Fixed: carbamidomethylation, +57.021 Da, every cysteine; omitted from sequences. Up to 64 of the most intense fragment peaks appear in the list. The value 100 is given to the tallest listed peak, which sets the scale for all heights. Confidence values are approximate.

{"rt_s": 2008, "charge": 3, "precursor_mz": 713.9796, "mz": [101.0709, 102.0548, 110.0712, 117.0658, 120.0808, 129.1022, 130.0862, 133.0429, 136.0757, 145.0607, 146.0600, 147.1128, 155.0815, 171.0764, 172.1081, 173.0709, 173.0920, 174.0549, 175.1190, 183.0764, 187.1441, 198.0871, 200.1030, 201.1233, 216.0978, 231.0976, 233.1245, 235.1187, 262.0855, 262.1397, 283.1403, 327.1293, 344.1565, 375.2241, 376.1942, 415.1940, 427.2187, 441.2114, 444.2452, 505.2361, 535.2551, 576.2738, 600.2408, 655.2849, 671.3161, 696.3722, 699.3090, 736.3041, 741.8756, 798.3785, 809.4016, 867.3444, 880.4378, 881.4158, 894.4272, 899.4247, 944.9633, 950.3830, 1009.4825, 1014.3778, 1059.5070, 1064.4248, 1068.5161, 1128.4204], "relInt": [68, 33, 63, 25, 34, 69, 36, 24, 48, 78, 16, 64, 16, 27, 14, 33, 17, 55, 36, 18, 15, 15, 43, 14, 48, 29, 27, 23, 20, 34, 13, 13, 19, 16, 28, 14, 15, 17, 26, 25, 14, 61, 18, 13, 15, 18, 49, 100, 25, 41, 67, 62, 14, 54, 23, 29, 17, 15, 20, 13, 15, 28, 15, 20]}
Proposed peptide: [Delta:H(2)C(2)]-TYHDGVVTINM[Oxidation]MCAESNR 0.65
Precursor neutral mass: 2138.917 Da
Fragment assignments: imm. E (102.0548) | imm. H (110.0712) | imm. C(cam) (133.0429) | imm. Y (136.0757) | y1 (175.1190) | y3 (376.1942) | b8-H2O^2 (441.2114) | y4 (505.2361) | y5 (576.2738) | b5 (600.2408) | a6 (671.3161) | b6 (699.3090) | y6 (736.3041) | b7 (798.3785) | y7 (867.3444) | b8-H2O (881.4158) | b8 (899.4247) | y8-CH4SO (950.3830) | y8 (1014.3778) | y9-CH4SO (1064.4248) | y9 (1128.4204)

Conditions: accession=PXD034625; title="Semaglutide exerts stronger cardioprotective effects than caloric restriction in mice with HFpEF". Sampled organism(s): Mus musculus. Experimental condition: material: blood plasma. Digestion of the proteins employed trypsin. Peptides were fragmented with HCD.